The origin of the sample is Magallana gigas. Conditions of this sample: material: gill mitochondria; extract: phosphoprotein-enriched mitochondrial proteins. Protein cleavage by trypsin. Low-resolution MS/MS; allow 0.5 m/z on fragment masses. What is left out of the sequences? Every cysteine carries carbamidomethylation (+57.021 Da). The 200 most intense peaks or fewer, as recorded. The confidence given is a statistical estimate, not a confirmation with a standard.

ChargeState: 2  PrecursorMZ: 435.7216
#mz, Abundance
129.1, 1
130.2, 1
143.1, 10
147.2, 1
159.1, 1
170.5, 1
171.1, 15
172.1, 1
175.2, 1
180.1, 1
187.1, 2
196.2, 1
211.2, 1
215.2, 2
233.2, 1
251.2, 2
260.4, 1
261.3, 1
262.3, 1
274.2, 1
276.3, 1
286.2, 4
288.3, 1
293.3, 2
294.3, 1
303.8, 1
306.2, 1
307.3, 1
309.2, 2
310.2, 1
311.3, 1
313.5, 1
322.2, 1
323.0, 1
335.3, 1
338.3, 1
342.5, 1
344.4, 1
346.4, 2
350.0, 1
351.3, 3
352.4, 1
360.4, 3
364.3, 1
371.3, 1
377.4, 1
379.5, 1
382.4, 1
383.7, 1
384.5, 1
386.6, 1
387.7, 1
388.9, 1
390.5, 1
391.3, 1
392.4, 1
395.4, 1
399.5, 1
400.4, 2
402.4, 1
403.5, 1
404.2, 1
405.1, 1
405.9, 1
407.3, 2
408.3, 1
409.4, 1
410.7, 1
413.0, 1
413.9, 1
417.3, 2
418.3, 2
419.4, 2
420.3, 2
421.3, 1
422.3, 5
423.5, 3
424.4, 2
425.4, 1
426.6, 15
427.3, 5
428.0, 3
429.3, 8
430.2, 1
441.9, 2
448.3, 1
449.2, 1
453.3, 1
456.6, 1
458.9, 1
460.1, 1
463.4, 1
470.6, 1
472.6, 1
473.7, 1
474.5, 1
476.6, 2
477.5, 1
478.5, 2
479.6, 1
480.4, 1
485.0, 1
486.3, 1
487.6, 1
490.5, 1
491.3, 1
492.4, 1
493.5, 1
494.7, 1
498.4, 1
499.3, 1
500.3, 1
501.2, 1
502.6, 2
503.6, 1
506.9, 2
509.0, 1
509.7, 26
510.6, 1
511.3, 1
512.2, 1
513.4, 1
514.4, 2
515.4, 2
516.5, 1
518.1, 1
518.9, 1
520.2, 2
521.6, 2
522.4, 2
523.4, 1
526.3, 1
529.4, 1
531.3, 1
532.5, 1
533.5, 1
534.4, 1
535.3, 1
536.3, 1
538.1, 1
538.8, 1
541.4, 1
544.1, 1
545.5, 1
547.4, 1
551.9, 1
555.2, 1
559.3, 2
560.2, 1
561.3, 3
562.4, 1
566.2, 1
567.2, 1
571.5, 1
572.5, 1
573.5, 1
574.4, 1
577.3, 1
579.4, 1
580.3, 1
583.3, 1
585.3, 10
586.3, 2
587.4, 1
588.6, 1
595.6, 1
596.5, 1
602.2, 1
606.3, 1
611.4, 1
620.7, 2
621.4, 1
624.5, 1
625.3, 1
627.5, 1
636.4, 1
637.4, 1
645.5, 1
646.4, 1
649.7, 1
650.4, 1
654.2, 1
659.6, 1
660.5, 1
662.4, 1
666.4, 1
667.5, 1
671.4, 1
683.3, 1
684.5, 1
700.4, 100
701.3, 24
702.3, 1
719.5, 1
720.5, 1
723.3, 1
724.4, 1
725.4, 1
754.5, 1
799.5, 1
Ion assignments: 143.1 = a2, 171.1 = b2, 286.2 = b3, 351.3 = y3, 352.4 = y3 13C, 400.4 = y7++, 422.3 = y4, 426.6 = precursor-H2O++, 585.3 = y5, 586.3 = y5 13C, 700.4 = y6, 701.3 = y6 13C
Shortlist:
1. AVDYAGFK	almost certain, 99%
Molecular formula: C41H59N9O12
Error: +0.4 ppm
Intensity explained: 50%
Backbone bonds with an ion: 5 of 7